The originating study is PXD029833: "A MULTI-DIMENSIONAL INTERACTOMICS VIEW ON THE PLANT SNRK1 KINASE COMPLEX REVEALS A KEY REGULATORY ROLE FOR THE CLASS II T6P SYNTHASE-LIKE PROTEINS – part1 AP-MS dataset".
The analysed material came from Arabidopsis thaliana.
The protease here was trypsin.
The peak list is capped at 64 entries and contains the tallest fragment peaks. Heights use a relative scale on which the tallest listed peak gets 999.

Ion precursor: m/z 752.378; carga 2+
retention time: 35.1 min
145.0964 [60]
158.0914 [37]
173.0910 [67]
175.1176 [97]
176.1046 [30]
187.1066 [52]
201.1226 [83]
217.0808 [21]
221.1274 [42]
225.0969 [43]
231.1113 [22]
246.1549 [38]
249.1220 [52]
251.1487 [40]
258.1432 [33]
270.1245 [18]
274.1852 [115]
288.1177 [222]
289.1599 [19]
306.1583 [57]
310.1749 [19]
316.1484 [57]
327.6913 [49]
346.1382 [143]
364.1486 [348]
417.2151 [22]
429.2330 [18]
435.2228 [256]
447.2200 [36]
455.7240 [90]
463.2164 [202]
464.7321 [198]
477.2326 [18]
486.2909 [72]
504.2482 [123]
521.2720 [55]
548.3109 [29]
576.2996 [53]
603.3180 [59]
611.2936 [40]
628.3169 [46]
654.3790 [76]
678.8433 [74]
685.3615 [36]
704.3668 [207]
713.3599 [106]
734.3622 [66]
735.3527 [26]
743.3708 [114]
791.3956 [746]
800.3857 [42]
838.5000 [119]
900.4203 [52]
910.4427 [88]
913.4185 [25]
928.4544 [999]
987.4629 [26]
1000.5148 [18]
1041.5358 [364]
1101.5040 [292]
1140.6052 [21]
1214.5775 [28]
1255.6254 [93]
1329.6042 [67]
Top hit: unknown